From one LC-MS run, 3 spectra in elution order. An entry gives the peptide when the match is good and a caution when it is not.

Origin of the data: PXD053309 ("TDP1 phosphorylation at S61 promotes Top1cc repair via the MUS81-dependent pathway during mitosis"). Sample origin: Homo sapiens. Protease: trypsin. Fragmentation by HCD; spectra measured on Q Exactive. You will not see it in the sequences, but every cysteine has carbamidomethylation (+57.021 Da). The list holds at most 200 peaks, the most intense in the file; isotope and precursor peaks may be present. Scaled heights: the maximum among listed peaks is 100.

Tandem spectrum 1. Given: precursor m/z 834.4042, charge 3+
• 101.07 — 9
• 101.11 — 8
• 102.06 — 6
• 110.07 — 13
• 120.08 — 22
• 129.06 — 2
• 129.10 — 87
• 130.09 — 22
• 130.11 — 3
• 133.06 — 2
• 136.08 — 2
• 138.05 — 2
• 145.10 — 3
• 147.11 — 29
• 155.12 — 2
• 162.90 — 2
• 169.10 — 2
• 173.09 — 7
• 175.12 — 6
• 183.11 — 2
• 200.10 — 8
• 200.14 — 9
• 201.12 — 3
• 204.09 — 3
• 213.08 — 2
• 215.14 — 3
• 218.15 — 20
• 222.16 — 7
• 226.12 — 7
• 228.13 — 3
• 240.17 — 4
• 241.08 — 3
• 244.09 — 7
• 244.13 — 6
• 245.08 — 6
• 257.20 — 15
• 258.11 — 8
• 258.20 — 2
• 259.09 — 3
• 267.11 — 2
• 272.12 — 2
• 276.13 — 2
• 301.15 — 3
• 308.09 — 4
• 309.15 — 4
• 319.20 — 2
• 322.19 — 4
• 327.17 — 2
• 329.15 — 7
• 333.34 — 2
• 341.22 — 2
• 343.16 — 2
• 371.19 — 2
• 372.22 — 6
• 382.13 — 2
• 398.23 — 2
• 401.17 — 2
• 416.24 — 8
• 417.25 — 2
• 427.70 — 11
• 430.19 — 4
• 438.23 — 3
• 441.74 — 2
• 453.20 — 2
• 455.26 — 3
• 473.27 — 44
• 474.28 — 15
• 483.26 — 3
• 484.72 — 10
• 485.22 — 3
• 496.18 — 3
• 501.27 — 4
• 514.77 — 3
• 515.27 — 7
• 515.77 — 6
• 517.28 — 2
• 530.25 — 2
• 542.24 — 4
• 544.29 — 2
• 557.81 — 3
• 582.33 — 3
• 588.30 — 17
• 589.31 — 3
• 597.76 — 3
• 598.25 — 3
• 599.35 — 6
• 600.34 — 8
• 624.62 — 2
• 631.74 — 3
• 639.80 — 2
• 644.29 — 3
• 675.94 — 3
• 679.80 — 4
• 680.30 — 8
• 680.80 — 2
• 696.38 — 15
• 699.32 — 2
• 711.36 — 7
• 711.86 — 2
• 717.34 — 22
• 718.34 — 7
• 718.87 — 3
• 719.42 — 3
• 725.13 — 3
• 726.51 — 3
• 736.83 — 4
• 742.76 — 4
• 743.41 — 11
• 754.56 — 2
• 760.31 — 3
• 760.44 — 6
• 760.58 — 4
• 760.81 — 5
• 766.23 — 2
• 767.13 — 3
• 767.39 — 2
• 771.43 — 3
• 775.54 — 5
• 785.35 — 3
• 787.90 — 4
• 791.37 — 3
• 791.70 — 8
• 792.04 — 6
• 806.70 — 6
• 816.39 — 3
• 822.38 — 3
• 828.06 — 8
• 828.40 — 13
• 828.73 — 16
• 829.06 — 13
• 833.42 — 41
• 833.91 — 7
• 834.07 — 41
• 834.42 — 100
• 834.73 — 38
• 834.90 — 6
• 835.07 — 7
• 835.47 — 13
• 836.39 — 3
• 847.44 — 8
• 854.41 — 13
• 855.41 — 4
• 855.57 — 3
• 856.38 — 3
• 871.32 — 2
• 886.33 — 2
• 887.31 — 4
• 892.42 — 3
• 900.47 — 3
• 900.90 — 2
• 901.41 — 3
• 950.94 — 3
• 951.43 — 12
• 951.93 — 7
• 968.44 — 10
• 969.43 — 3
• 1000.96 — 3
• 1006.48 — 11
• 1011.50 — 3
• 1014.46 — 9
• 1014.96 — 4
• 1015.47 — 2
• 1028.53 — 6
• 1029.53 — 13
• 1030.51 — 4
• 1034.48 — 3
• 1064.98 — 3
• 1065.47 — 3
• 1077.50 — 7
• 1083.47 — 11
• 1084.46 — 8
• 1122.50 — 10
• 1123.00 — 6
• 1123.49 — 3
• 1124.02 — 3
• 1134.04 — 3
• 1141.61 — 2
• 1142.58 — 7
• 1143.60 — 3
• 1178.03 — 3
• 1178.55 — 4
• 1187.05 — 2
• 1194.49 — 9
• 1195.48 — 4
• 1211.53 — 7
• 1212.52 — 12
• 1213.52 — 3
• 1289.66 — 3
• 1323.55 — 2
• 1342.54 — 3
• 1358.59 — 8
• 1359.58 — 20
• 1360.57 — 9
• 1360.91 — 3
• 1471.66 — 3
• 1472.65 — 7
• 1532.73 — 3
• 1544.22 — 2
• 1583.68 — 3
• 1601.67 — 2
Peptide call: KKDQVTAQEIFQ[Deamidated]DNHEDGPTAK picked at isotope +1
Confidence: favoured
Competing matches: KKDQ[Deamidated]VTAQEIFQDNHEDGPTAK picked at isotope +1 [outside chance]
Source protein: X-ray repair cross-complementing protein 5 (XRCC5, P13010) | Protein positions: 544-565 | Taxon: Homo sapiens
Fragment assignments (first sequence): 129.10 b2^2+, 473.27 y5, 834.07 prec^3+, 147.11 y1, 130.09 y1-NH3, 120.08 imm. F, 717.34 y7, 1359.58 y12, 218.15 y2, 588.30 y6, 828.73 prec-H2O^3+ iso2, 257.20 b2, 474.28 y5 iso1, 1029.53 b9 iso1, 829.06 prec-H2O^3+ iso3, 854.41 y8, 110.07 imm. H, 828.40 prec-H2O^3+ iso1, 1212.52 y11, 951.43 y17^2+, 1083.47 y10, 427.70 y8^2+, 968.44 y9, 484.72 y9^2+, 1122.50 y20^2+, 1014.46 b17^2+, 1194.49 y11-H2O, 101.07 imm. Q, 200.14 y2-H2O, 680.30 y12^2+, 101.11 a1, 828.06 prec-H2O^3+, 200.10 AQ internal, 258.11 QE internal, 416.24 y4, 791.70 y21^3+ iso1, 244.09 DQ internal, 951.93 y17^2+ iso1, 718.34 y7 iso1, 1472.65 y13, 329.15 AQE internal, 173.09 TA internal, 245.08 Q[Deamidated]D internal, 372.22 b3, 792.04 y21^3+ iso2, 599.35 b5, 1028.53 b9, 244.13 KD internal, 1123.00 y20^2+ iso1, 102.06 imm. E, 240.17 b2-NH3, 430.19 TAQE internal, 855.41 y8 iso1, 542.24 y10^2+, 1014.96 b17^2+ iso1, 1195.48 y11-NH3, 736.83 y13^2+, 791.37 y21^3+, 582.33 b5-NH3, 455.26 y5-H2O, 1034.48 b18-NH3^2+, 228.13 y5-H2O^2+, 201.12 y2-NH3, 1583.68 y14-H2O, 856.38 y15-H2O^2+, 483.26 b4-NH3, 901.41 y16^2+ iso1, 1011.50 b9-NH3, 771.43 b7, 1213.52 y11 iso1, 597.76 y11-H2O^2+, 1342.54 y12-NH3, 836.39 y8-H2O, 969.43 y9 iso1, 496.18 Q[Deamidated]DNH internal, 514.77 b9^2+, 1532.73 b13, 892.42 b15^2+, 485.22 y9^2+ iso1, 598.25 y11-H2O^2+ iso1, 1064.98 y19^2+, 1000.96 y18^2+, 301.15 TAQ internal, 1178.03 y21-NH3^2+, 145.10 TA-CO internal, 680.80 y12^2+ iso1, 1141.61 b10, 699.32 y7-H2O, 319.20 y3, 1601.67 y14, 327.17 GPTA internal, 900.90 y16^2+, 441.74 b8-NH3^2+, 382.13 HED internal, 267.11 HE internal, 398.23 y4-H2O, 258.20 b2 iso1, 417.25 y4 iso1, 371.19 QEI internal

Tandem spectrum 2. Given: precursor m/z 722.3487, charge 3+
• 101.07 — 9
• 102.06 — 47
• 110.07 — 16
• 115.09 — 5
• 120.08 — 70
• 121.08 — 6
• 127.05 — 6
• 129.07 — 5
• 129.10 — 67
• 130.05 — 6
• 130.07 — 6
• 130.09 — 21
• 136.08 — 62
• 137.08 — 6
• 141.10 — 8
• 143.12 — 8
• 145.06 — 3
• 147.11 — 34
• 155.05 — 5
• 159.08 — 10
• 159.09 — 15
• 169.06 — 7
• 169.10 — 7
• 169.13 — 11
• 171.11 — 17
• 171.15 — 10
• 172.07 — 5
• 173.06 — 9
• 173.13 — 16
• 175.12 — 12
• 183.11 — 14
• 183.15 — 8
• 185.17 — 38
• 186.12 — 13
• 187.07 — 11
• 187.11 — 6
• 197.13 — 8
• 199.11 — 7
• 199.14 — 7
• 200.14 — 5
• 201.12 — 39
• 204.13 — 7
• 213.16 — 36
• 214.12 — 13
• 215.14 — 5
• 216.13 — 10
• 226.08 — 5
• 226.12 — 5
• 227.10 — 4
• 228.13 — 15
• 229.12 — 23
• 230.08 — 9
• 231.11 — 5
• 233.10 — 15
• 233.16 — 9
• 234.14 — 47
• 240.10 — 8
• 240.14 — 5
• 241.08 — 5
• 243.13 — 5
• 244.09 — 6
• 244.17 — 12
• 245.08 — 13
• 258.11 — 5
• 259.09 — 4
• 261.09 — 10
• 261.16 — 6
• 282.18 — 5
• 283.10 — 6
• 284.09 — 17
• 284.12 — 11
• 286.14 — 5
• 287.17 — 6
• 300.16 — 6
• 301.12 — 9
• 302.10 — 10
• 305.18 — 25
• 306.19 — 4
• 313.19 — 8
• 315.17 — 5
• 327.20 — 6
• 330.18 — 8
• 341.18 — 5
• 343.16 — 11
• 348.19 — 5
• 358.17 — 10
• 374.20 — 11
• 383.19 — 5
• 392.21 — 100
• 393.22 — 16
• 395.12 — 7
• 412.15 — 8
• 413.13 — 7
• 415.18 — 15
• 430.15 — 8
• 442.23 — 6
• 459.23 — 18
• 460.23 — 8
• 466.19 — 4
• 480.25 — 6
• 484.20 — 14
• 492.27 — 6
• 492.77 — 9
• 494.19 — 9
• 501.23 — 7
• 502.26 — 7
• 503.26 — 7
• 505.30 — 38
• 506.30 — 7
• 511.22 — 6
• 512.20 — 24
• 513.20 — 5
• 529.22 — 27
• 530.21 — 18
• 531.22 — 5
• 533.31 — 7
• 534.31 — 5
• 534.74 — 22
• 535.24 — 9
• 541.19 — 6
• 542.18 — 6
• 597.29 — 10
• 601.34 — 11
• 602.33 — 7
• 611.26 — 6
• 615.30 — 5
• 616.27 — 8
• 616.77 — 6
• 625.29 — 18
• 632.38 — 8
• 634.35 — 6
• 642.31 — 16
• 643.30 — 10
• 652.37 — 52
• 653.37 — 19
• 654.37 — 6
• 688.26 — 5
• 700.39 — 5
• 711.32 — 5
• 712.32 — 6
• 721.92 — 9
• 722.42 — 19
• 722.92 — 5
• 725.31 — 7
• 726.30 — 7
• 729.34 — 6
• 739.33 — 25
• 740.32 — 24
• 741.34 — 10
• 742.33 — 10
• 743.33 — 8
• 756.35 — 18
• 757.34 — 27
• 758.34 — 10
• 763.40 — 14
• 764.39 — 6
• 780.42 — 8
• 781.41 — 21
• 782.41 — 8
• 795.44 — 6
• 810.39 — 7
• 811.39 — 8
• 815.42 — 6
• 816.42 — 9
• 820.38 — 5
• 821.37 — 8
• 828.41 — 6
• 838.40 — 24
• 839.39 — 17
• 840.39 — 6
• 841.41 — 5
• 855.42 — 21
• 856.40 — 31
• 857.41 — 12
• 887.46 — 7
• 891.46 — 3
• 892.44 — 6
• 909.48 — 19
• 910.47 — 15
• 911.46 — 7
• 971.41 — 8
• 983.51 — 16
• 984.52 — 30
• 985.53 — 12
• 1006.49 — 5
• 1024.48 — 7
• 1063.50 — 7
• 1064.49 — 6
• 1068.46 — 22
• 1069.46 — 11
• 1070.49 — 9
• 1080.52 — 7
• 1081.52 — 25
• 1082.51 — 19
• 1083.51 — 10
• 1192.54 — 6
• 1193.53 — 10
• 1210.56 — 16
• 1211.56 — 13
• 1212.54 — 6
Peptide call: LGEDNINVVEGNEQ[Deamidated]FISASK picked at isotope +1
Confidence: uncertain
Competing matches: LGEDNIN[Deamidated]VVEGNEQ[Deamidated]FISASK [outside chance]; LGEDNIN[Deamidated]VVEGN[Deamidated]EQFISASK [outside chance]; LGEDNINVVEGN[Deamidated]EQ[Deamidated]FISASK [outside chance]
Source protein: Serine protease 1 (PRSS1, P00760) | Protein positions: 73-92 | Taxon: Bos taurus
Fragment assignments (first sequence): 392.21 y4, 120.08 imm. F, 129.10 y1-H2O, 652.37 y6, 234.14 y2, 102.06 imm. E, 505.30 y5, 147.11 y1, 529.22 b5, 305.18 y3, 1081.52 y10, 739.33 b7-NH3, 838.40 b8-NH3, 512.20 b5-NH3, 781.41 y7, 855.42 b8, 130.09 y1-NH3, 653.37 y6 iso1, 625.29 b6-NH3, 756.35 b7, 284.09 GED-H2O internal, 171.11 b2, 642.31 b6, 1210.56 y11, 393.22 y4 iso1, 415.18 b4, 763.40 y7-H2O, 1211.56 y11 iso1, 374.20 y4-H2O, 343.16 DNI internal, 216.13 y2-H2O, 302.10 GED internal, 1193.53 y11-NH3, 301.12 EGN internal, 782.41 y7 iso1, 330.18 FIS-H2O internal, 313.19 NVV internal, 430.15 EGNE internal, 143.12 a2, 501.23 a5, 506.30 y5 iso1, 1063.50 y10-H2O, 892.44 y8-H2O, 283.10 EGN-H2O internal, 300.16 b3, 1192.54 y11-H2O, 1064.49 y10-H2O iso1, 634.35 y6-H2O, 442.23 NVVE internal, 327.20 INV internal, 511.22 b5-H2O, 121.08 imm. F iso1, 287.17 y3-H2O, 286.14 VEG internal, 1006.49 y9-H2O, 513.20 b5-NH3 iso1, 348.19 FIS internal, 306.19 y3 iso1

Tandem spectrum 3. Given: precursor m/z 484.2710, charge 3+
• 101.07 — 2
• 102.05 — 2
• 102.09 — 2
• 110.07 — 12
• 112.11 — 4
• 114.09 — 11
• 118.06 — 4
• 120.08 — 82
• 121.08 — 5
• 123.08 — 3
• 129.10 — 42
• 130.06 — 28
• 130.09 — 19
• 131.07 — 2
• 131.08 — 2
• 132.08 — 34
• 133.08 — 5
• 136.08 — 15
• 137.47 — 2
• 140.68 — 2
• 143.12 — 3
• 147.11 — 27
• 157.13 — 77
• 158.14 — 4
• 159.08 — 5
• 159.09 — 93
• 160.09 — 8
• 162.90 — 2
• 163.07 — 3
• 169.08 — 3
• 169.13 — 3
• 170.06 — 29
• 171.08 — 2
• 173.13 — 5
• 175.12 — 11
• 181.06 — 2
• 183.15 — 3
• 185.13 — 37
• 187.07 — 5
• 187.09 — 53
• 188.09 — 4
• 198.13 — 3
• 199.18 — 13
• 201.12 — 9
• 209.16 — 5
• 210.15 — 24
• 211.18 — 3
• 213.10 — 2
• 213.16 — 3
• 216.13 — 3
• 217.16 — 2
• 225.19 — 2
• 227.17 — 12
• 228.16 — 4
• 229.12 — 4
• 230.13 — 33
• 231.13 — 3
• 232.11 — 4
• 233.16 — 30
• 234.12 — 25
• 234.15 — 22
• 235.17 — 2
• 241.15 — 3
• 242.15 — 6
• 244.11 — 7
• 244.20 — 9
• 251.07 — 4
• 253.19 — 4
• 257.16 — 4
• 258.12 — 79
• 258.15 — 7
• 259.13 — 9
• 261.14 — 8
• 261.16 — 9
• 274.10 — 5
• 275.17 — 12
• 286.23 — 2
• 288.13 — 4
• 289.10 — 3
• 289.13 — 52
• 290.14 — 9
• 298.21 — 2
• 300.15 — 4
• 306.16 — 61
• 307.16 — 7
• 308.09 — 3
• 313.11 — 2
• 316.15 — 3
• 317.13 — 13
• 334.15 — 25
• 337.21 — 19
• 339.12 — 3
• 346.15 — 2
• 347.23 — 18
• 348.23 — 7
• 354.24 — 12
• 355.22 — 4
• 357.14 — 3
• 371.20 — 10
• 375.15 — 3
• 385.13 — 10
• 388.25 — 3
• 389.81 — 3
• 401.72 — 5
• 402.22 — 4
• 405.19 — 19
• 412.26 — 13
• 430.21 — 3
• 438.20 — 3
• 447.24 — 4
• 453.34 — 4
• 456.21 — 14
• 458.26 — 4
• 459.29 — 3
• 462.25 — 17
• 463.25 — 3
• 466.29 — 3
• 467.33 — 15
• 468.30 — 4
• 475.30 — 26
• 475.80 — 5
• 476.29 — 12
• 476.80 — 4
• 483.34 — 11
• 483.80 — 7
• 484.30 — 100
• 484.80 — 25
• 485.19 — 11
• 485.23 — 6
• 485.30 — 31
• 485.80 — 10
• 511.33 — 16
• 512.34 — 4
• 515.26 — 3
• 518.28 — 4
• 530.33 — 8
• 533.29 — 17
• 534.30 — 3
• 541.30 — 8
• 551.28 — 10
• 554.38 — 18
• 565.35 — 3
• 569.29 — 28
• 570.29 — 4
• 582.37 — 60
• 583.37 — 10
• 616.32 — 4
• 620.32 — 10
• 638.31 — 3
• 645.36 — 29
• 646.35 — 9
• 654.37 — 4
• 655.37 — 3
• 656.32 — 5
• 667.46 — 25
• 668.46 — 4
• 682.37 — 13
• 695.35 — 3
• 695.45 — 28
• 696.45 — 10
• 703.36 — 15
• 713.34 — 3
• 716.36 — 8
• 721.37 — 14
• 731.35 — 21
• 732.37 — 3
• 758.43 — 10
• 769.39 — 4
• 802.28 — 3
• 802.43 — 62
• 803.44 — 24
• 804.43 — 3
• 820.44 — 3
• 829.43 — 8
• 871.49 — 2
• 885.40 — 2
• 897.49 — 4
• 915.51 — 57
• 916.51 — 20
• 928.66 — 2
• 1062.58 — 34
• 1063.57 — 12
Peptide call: IAWFLVTSAN[Deamidated]LSK
Confidence: secure
Competing matches: none
PTMs: deamidation on N10 | Calculated mass: 1449.7868 Da | Intensity explained: 33% | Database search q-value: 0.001 | Source protein: Tyrosyl-DNA phosphodiesterase 1 (TDP1, Q9NUW8) | Protein positions: 507-519 | Taxon: Homo sapiens
Fragment assignments: 159.09 imm. W, 120.08 imm. F, 157.13 a2, 802.43 y8-H2O, 915.51 y9-H2O, 129.10 y1-H2O, 185.13 b2, 1062.58 y10-H2O, 147.11 y1, 803.44 y8-H2O iso1, 916.51 y9-H2O iso1, 405.19 AWF internal, 130.09 y1-NH3, 347.23 y3, 533.29 y5, 462.25 y4, 703.36 y7-H2O, 721.37 y7, 1063.57 y10-NH3, 620.32 y6, 160.09 imm. W iso1, 348.23 y3 iso1, 258.15 y5-H2O^2+, 274.10 SAN[Deamidated] internal, 121.08 imm. F iso1, 401.72 y8-H2O^2+, 402.22 y8-H2O^2+ iso1, 458.26 y9-H2O^2+, 158.14 a2 iso1, 300.15 AN[Deamidated]L internal, 447.24 WFL internal, 518.28 b4, 804.43 y8-H2O iso2, 216.13 y2-H2O, 820.44 y8, 316.15 N[Deamidated]LS internal, 375.15 TSAN[Deamidated] internal